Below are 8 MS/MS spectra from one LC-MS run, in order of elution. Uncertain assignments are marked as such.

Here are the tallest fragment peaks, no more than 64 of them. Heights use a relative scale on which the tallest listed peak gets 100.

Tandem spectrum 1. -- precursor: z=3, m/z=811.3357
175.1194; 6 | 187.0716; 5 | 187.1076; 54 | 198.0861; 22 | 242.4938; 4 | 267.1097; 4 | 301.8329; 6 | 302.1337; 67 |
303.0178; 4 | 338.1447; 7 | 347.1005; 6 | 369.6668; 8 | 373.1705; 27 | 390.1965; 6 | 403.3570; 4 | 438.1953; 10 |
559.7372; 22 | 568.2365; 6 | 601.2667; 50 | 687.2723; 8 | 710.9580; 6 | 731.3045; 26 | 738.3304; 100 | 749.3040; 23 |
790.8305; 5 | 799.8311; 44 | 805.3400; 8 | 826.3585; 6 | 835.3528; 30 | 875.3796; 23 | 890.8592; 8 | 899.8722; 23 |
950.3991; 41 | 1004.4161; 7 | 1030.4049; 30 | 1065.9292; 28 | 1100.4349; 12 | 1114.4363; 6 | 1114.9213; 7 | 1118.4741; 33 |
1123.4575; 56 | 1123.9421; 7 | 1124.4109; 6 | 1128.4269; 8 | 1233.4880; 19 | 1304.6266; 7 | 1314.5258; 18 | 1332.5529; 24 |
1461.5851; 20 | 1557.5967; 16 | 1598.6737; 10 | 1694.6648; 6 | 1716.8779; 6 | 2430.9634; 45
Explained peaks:
y1: 175.1194
y6: 601.2667
y7: 738.3304
y7^2: 369.6668
y8: 875.3796
y8^2: 438.1953
y9: 1004.4161
y10: 1118.4741
y10^2: 559.7372
y11: 1233.4880
y12: 1332.5529
y13: 1461.5851
y13^2: 731.3045
y14: 1598.6737
y14^2: 799.8311
y15^2: 835.3528
y16^2: 899.8722
y17^2: 950.3991
y18^2: 1030.4049
y19^2: 1065.9292
y19^3: 710.9580
y20^2: 1123.4575
y20^3: 749.3040
b2: 187.1076
b3: 302.1337
b4: 373.1705
b10: 1100.4349
b12: 1314.5258
b14: 1557.5967
b15: 1694.6648
y14-H2O^2: 790.8305
y15-H2O^2: 826.3585
y16-H2O^2: 890.8592
y20-H2O^2: 1114.4363
y20-NH3^2: 1114.9213
prec-H2O^3: 805.3400
internal DA: 187.0716
internal HE: 267.1097
internal EAH: 338.1447
internal DAC(cam): 347.1005
Match: SVDAC(cam)TEAHEVDNEHHN(-nh3)GANSR 0.35; else SVDAC(cam)TEAHEVDNEHHNGAN(-nh3)SR 0.35
Positional isomers that this scan does not fully resolve.

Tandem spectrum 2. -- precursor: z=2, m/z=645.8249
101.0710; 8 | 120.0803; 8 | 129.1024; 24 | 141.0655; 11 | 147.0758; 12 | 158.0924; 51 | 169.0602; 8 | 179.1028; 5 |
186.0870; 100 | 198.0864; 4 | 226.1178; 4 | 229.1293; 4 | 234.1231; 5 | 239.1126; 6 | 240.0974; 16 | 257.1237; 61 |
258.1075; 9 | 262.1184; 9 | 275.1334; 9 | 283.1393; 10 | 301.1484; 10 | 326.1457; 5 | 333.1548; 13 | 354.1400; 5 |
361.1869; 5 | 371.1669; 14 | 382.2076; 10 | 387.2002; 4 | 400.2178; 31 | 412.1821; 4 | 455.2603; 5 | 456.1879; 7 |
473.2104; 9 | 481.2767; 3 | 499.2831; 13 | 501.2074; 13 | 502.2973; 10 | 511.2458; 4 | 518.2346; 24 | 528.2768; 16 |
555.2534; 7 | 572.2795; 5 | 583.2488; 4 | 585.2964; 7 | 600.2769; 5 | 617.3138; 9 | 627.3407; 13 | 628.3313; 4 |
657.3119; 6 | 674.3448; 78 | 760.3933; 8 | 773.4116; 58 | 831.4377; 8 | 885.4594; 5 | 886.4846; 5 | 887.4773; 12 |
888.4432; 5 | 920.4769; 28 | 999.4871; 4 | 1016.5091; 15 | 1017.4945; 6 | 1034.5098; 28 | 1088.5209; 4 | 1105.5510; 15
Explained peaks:
y2: 147.0758
y3: 275.1334
y5: 502.2973
y7: 674.3448
y8: 773.4116
y9: 920.4769
y10: 1034.5098
y11: 1105.5510
b2: 186.0870
b3: 257.1237
b4: 371.1669
b5: 518.2346
b10: 1016.5091
y3-NH3: 258.1075
y10-NH3: 1017.4945
y11-NH3: 1088.5209
b2-NH3: 169.0602
b3-H2O: 239.1126
b3-NH3: 240.0974
b4-NH3: 354.1400
b5-NH3: 501.2074
b6-NH3: 600.2769
b10-NH3: 999.4871
a2: 158.0924
a3: 229.1293
internal NF-CO: 234.1231
internal NF: 262.1184
internal GDK: 301.1484
internal ANF: 333.1548
internal NFV: 361.1869
internal VGDK: 400.2178
imm Q: 101.0710
imm F: 120.0803
Match: NAANFVGDKVQGA 0.99
Formula: C55H87N17O19; Matched intensity: 74%; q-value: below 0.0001; Termini: one end was not made by the enzyme

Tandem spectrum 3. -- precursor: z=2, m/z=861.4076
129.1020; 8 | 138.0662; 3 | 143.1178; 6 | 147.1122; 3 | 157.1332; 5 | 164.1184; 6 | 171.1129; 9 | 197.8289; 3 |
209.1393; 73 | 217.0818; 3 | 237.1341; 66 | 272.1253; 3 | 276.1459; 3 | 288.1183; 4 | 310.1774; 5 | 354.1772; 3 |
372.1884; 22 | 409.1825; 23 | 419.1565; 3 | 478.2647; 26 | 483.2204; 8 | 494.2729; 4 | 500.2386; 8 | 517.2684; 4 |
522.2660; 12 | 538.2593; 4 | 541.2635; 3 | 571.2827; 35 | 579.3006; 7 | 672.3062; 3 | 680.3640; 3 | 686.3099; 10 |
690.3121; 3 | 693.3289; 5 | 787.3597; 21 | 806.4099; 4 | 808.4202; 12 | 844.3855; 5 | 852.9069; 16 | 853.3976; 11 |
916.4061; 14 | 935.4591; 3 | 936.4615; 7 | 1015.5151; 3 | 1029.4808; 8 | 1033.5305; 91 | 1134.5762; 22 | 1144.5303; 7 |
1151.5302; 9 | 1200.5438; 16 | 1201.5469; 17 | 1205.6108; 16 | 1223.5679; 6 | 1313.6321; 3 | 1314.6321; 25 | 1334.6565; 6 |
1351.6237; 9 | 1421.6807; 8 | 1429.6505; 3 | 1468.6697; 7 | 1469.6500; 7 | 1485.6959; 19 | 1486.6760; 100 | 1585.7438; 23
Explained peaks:
y1: 147.1122
y4: 372.1884
y5: 500.2386
y6: 571.2827
y7: 686.3099
y8: 787.3597
y9: 916.4061
y10: 1029.4808
y12: 1200.5438
y13: 1313.6321
y15: 1485.6959
b2: 237.1341
b4: 409.1825
b5: 522.2660
b7: 693.3289
b8: 806.4099
b9: 935.4591
b11: 1151.5302
y1-H2O: 129.1020
y4-H2O: 354.1772
y5-NH3: 483.2204
y15-NH3: 1468.6697
b3-H2O: 276.1459
a2: 209.1393
a5: 494.2729
internal LG-CO: 143.1178
internal LG: 171.1129
internal TD: 217.0818
internal VGD: 272.1253
internal TDA: 288.1183
y12 iso1: 1201.5469
Match: HVGDLGNLETDAQGN(-nh3)AK 0.70

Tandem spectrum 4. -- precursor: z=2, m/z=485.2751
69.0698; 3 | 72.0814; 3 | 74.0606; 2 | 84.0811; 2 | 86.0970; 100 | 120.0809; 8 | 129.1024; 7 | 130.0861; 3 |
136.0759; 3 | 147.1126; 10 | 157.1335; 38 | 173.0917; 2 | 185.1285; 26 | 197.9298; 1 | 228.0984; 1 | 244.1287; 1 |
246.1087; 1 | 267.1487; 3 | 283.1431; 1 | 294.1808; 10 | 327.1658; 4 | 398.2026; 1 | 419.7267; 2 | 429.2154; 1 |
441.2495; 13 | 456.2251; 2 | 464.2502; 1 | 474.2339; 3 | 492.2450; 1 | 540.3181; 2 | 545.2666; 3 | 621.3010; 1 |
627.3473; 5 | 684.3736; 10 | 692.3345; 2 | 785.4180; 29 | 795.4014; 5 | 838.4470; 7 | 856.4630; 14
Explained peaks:
y1: 147.1126
y2: 294.1808
y3: 441.2495
y4: 540.3181
y5: 627.3473
y6: 684.3736
y7: 785.4180
y8: 856.4630
b2: 185.1285
y1-H2O: 129.1024
y1-NH3: 130.0861
y8-H2O: 838.4470
y8-H2O^2: 419.7267
a2: 157.1335
internal AT: 173.0917
internal TGS-H2O: 228.0984
internal GSV: 244.1287
internal TGS: 246.1087
imm V: 72.0814
imm T: 74.0606
imm K-NH3: 84.0811
imm L/I: 86.0970
imm F: 120.0809
Match: IATGSVFFK 0.99
Formula: C47H72N10O12; Matched intensity: 89%; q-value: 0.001; Termini: one end was not made by the enzyme

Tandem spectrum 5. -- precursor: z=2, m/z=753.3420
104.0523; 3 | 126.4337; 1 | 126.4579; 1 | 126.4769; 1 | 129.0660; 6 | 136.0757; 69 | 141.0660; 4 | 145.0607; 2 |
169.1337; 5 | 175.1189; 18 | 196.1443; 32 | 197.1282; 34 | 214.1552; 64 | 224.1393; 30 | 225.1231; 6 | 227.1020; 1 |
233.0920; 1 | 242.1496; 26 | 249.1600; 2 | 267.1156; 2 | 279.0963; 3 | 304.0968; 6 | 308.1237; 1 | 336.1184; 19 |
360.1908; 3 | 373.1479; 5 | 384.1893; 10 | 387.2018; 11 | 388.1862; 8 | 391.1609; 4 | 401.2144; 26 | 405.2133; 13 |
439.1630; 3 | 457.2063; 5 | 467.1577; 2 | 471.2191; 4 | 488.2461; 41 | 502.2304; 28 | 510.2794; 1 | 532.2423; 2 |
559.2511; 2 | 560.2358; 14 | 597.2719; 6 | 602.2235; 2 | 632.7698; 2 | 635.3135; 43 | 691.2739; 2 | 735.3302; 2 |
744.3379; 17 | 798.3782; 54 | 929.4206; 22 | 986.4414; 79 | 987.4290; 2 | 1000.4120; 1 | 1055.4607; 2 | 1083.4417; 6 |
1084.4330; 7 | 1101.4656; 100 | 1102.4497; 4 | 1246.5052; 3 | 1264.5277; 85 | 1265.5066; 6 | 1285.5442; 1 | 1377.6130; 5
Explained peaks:
y1: 175.1189
y3: 401.2144
y4: 488.2461
y5: 635.3135
y6: 798.3782
y7: 929.4206
y8: 986.4414
y9: 1101.4656
y10: 1264.5277
y10^2: 632.7698
y11: 1377.6130
b2: 242.1496
b3: 405.2133
y3-NH3: 384.1893
y4-NH3: 471.2191
y9-NH3: 1084.4330
b2-H2O: 224.1393
b2-NH3: 225.1231
b3-H2O: 387.2018
b3-NH3: 388.1862
b4-H2O: 502.2304
b5-H2O: 559.2511
b5-NH3: 560.2358
b6-NH3: 691.2739
a2: 214.1552
prec-H2O^2: 744.3379
internal PE: 227.1020
internal YN(deam): 279.0963
internal N(deam)GM: 304.0968
internal YN(deam)G: 336.1184
internal YN(deam)GM: 467.1577
imm M: 104.0523
imm Y: 136.0757
Match: QLYN(deam)GMYFSPER 0.99
Formula: C68H96N16O21S; Matched intensity: 85%; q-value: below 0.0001

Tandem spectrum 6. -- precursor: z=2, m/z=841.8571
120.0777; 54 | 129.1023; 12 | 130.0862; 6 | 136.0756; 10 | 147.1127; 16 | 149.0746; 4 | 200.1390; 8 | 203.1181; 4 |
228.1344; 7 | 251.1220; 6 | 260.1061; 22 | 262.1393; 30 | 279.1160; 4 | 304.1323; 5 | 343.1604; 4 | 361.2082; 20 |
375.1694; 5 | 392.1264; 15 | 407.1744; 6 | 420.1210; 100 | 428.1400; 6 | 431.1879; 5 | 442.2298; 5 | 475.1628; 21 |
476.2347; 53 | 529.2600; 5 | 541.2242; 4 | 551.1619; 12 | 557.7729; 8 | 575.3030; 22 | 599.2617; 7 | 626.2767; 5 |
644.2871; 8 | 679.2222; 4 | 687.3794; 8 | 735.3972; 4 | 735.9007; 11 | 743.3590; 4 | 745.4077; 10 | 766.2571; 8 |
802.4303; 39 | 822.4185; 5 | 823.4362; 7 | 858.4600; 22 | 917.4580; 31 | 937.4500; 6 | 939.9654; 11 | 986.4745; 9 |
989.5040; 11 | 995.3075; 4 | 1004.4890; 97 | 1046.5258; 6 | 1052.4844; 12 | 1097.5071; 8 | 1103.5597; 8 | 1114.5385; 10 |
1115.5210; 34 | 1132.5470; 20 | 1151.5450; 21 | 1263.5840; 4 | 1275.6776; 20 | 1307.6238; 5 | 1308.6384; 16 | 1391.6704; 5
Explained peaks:
y1: 147.1127
y2: 262.1393
y3: 361.2082
y4: 476.2347
y5: 575.3030
y7: 745.4077
y8: 802.4303
y9: 917.4580
y10: 1004.4890
y11: 1132.5470
y12: 1263.5840
b3: 420.1210
b4: 551.1619
b5: 679.2222
b6: 766.2571
y1-H2O: 129.1023
y1-NH3: 130.0862
y10-H2O: 986.4745
y11-H2O: 1114.5385
y11-NH3: 1115.5210
y11-H2O^2: 557.7729
a3: 392.1264
internal GGL: 228.1344
internal FM-CO: 251.1220
internal MQ: 260.1061
internal FM: 279.1160
internal DGGL: 343.1604
internal FMQ: 407.1744
Match: C(pyrocam)EFMQSDGGLVDVDK 0.70

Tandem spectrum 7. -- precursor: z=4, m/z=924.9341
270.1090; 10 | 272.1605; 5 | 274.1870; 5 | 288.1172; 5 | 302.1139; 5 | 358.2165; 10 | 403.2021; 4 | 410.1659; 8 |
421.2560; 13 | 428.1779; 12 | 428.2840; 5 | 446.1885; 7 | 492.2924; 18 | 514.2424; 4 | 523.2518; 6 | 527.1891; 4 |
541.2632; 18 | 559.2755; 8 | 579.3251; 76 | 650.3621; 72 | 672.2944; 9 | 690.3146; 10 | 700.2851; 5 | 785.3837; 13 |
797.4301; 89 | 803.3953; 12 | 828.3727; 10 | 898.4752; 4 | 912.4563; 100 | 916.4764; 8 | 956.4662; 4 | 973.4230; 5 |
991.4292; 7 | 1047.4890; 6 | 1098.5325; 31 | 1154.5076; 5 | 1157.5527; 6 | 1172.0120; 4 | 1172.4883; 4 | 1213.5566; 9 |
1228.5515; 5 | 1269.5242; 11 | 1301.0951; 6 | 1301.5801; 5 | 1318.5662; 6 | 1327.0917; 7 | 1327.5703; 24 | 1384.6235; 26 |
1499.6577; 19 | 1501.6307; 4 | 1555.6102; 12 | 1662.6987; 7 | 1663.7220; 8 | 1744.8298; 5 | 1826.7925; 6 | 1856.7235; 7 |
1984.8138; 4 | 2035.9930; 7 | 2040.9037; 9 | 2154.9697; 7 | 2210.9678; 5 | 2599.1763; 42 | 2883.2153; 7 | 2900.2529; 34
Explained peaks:
y2: 274.1870
y3: 421.2560
y4: 492.2924
y5: 579.3251
y6: 650.3621
y7: 797.4301
y8: 912.4563
y9: 1098.5325
y10: 1213.5566
y12: 1384.6235
y13: 1499.6577
y14: 1662.6987
y23^2: 1327.0917
b3: 288.1172
b5: 446.1885
b6: 559.2755
b7: 690.3146
b8: 803.3953
b9: 916.4764
b24: 2599.1763
b26: 2900.2529
y22-H2O^2: 1269.5242
y23-NH3^2: 1318.5662
b3-H2O: 270.1090
b5-H2O: 428.1779
b6-H2O: 541.2632
b7-H2O: 672.2944
b8-H2O: 785.3837
b9-H2O: 898.4752
internal SAL: 272.1605
internal DW: 302.1139
internal LMI: 358.2165
internal SALM: 403.2021
Match: GTESALMIIKPTADDAEKYYN(deam)GNDWDFASAFVR 0.95
Formula: C165H242N40O55S; Matched intensity: 78%; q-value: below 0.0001

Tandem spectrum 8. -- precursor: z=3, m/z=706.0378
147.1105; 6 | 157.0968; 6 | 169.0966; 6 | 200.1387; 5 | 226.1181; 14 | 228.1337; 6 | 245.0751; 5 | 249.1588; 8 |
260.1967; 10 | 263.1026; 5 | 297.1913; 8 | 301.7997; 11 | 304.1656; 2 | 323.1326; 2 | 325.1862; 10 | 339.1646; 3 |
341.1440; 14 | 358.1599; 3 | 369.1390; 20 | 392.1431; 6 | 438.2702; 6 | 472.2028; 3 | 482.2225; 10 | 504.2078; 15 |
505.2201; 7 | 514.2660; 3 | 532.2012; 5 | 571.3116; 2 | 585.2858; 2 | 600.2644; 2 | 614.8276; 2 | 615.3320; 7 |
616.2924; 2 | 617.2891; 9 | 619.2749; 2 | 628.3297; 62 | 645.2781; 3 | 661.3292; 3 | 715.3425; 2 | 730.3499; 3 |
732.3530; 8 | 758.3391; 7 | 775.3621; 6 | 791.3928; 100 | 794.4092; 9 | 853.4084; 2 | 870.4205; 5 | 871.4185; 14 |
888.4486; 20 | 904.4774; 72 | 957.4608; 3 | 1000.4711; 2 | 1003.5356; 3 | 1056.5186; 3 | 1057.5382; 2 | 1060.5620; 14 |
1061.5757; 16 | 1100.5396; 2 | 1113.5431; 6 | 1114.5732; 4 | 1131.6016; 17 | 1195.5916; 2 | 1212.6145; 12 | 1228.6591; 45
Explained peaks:
y1: 147.1105
y2: 260.1967
y5: 571.3116
y6: 628.3297
y7: 791.3928
y8: 904.4774
y9: 1003.5356
y10: 1060.5620
y11: 1131.6016
y12: 1228.6591
y12^2: 614.8276
b2: 157.0968
b3: 304.1656
b6: 661.3292
b7: 775.3621
b8: 888.4486
b10: 1056.5186
b11: 1113.5431
b12: 1212.6145
y4-H2O: 438.2702
y11-NH3: 1114.5732
b7-NH3: 758.3391
b8-H2O: 870.4205
b8-NH3: 871.4185
b12-NH3: 1195.5916
internal PA: 169.0966
internal LN-CO: 200.1387
internal PAG: 226.1181
internal LN: 228.1337
internal DE: 245.0751
internal FD: 263.1026
internal NLP: 325.1862
internal DEL: 358.1599
internal GDD(-h2o)V: 369.1390
internal FDE: 392.1431
internal DELN: 472.2028
Match: GVFDELNLPAGVLYGDD(-h2o)VLK 0.60; else GVFDELNLPAGVLYGD(-h2o)DVLK 0.30
Positional isomers that this scan does not fully resolve.

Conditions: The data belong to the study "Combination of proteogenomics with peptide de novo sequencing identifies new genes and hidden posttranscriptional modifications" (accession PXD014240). The sample analysed here came from Sordaria macrospora. The sample: strain: R19027 (wild type); genotype: wild type; genome: PRJNA391581; material: mycelium; time: 7 days; medium: BMM liquid medium; method: trypsin digestion, pH 8. The digesting enzyme was trypsin.